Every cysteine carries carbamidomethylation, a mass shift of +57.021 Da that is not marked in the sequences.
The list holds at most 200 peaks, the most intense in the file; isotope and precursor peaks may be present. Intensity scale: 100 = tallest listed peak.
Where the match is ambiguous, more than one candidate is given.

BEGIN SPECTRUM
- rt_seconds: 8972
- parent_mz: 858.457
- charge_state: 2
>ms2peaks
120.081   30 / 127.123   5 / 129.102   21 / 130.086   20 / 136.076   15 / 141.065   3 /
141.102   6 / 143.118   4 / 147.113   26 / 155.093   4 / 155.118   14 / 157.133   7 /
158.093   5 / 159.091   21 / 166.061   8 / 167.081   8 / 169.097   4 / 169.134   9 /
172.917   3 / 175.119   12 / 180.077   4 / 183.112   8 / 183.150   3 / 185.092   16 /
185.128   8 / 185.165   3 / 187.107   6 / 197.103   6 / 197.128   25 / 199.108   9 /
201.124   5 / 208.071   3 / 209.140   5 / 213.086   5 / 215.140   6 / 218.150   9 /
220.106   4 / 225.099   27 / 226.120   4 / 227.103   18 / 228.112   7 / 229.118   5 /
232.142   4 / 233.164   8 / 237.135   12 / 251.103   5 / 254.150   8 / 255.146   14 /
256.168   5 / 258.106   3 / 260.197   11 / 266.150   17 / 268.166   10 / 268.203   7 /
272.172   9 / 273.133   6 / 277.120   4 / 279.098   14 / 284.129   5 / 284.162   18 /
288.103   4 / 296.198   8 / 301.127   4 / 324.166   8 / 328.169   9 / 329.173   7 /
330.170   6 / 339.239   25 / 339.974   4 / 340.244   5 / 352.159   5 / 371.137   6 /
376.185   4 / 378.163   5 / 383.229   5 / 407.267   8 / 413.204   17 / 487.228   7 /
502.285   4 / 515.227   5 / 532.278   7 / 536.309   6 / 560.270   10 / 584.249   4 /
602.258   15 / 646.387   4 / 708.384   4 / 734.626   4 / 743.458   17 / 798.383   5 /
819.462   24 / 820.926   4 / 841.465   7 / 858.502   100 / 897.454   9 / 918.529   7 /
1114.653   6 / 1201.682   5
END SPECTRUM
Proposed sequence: YDVHSPVVPSVEFIK
Chance of being right: 0.99
Formula: C81H122N18O23 | Matched intensity: 36% | Bond coverage: 10 of 14 | Precursor neutral mass: 1714.899 Da
Ions assigned: immonium F = 120.081, y1+ = 147.113, y7+ = 819.462, y1-H2O+ = 129.102, y1-NH3+ = 130.086, internal-SPV = 284.162, internal-PSVE = 413.204, internal-SPV-H2O = 266.150, b5+ = 602.258, immonium Y = 136.076, b2+ = 279.098, y2+ = 260.197, internal-PSVEF = 560.270, b8+ = 897.454, internal-VHS = 324.166, internal-PVV = 296.198, y3+ = 407.267, a4+ = 487.228, y8+ = 918.529, y10+ = 1114.653, y4+ = 536.309, a2+ = 251.103, internal-SPVV = 383.229, internal-DVH = 352.159, b3+ = 378.163, b4+ = 515.227, b7+ = 798.383, y11+ = 1201.682, internal-VEF = 376.185, b5-H2O+ = 584.249

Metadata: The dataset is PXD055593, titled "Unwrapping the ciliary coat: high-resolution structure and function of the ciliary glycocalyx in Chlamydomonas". Sample: Chlamydomonas reinhardtii. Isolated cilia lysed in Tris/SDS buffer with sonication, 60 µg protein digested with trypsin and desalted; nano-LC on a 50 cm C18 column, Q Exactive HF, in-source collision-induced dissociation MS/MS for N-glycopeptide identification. The sample: strain: M32; genotype: wild type; material: isolated cilia. Proteins were digested with trypsin. Which instrument and fragmentation? Q Exactive HF and HCD.